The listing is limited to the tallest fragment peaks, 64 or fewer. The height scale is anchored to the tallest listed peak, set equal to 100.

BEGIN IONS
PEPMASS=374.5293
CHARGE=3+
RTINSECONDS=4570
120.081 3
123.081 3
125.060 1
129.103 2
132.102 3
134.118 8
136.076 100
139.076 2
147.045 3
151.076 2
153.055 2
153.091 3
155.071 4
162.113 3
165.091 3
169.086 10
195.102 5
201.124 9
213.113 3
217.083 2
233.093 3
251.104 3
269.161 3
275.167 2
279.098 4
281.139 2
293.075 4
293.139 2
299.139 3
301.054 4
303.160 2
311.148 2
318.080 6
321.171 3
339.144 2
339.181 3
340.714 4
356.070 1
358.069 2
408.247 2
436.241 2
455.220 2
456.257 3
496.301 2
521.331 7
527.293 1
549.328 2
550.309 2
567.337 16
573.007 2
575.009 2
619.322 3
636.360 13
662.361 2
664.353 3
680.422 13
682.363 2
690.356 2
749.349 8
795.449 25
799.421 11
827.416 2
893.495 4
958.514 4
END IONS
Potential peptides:
  YYDLARAHL | confident
PTMs: none
Chemical formula: C52H76N14O14
Calculated mass: 1120.5665 Da
Mass error: -0.4 ppm
Bond coverage: 7 of 8
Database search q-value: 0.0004
Protein: Granulysin (GNLY, P22749)
Protein positions: 28-36
Organism: Homo sapiens
Measured neutral mass: 1120.566 Da
Order not shown by the fragments: R6-A7
Peak annotations: 132.10 [y1] | 269.16 [y2] | 496.30 [y4] | 567.34 [y5] | 680.42 [y6] | 340.71 [y6^2] | 795.45 [y7] | 958.51 [y8] | 550.31 [y5-17] | 299.14 [a2] | 251.10 [internal-YD-28] | 279.10 [internal-YD] | 436.24 [internal-ARAH] | 456.26 [internal-DLAR] | 136.08 [imm Y]

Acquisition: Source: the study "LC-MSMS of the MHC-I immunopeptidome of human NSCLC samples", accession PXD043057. The analysed material came from Homo sapiens. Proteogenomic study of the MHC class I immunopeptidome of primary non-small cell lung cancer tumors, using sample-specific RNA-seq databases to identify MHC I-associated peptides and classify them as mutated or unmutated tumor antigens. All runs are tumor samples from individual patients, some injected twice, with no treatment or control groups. The sample: material: lung tumor tissue; clinical group: non-small cell lung carcinoma; extract: MHC class I immunoprecipitation (W6/32), eluted peptides. Take into account that no protease digestion was applied to these peptides. Measured on orbitrap.